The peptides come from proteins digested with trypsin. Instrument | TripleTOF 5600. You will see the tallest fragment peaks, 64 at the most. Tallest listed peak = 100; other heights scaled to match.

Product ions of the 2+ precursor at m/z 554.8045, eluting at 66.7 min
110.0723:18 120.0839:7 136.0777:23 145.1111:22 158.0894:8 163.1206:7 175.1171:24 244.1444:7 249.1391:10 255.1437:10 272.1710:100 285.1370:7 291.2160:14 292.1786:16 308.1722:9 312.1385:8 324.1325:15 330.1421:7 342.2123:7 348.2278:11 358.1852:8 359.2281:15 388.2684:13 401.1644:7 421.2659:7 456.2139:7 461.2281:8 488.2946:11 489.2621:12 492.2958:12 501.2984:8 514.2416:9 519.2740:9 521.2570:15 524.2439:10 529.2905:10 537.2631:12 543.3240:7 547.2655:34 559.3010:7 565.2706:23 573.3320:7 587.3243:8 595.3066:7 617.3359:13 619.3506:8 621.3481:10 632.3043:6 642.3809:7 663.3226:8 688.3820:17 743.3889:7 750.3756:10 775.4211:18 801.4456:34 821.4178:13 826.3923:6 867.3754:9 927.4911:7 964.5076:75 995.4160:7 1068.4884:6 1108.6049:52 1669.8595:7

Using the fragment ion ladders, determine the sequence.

Given a precursor m/z of 554.8045 and a charge of 2+, the neutral mass equals 1107.594 Da.

y series, C-terminal end first, starting from the mass of water plus a proton (19.018):
y1 175.1171: +156.0993 = R
y 617.3359: +442.2188 = an unresolved gap
y 801.4456: +184.1097 = possibly A + L/I
Delta (MH+ - last y): 307.16 = Y with the terminal +144.10

b ladder from the N-terminus, baseline proton = 1.007:
b1 308.1722: +307.1649 = Y with the terminal +144.10
b3 492.2958: +184.1236 = possibly A + L/I
b4 621.3481: +129.0523 = E
b5 750.3756: +129.0275 = E
b6 821.4178: +71.0422 = A
Mass difference, last b ion to MH+ minus H2O: 269.17 = possibly L/I + R

The complement of y 175.1171 lies 113.07 from b 821.4178: L/I

The steps fix (+144.10)-Y<184.1236>EEALR, where a mass stands for residues that they leave open. L stands for leucine or isoleucine, which have the same mass.

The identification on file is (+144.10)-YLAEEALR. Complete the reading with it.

184.1236 Da is LA, whose residues add up to 184.121.
Total: 1107.605 Da calculated, 1107.594 Da from the precursor.

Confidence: 99%
Peak identities:
ion	m/z
precursor	1108.6049
y7	801.4456
y1	175.1171
immonium Y	136.0777
whole tag	145.1111
b6	821.4178
y5	617.3359
b3	492.2958
b4	621.3481
b5	750.3756
b1	308.1722
y1-NH3	158.0894
y3-NH3	342.2123